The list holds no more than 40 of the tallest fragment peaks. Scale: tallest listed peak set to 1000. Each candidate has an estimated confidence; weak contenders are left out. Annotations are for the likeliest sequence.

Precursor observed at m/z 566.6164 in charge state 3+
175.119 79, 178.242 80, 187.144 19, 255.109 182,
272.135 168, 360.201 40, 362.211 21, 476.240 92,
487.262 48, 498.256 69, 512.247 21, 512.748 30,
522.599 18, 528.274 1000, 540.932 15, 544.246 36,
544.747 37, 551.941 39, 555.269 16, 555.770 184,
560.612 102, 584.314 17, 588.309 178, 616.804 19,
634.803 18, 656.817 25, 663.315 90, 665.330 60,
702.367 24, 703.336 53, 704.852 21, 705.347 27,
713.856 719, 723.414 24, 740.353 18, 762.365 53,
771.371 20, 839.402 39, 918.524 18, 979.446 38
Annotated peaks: y1 175.119; b2-NH3 255.109; b2 272.135; b6²⁺ 360.201; y13³⁺ 476.240; y5 487.262; b8²⁺ 498.256; y14³⁺ 528.274; b9²⁺ 555.770; precursor-H2O³⁺ 560.612; y6 588.309; y11²⁺ 616.804; b11²⁺ 634.803; y12-NH3²⁺ 656.817; b12²⁺ 663.315; y12²⁺ 665.330; b6-NH3 702.367; y7 703.336; y13-H2O²⁺ 704.852; y13-NH3²⁺ 705.347; y13²⁺ 713.856; b14²⁺ 762.365; y9 979.446
Top hit: DRPPPRFEDTGGPTR
Probability: 0.99
Mods: none; Molecular formula: C72H112N24O24; Calculated mass: 1696.8281 Da; Precursor error: -0.4 ppm; Matched intensity: 88%; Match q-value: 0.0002; Source protein: PiggyBac transposable element-derived protein 5 (PGBD5, Q8N414); Location: 100-114; Taxon: Homo sapiens; Order not shown by the fragments: P5-R6, F7-E8, P13-T14

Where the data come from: Sample from Homo sapiens. Recorded for this sample: material: post mortem brain cortex. Protease for the digest: trypsin. Mass spectrometer Orbitrap Fusion Lumos, fragmentation HCD.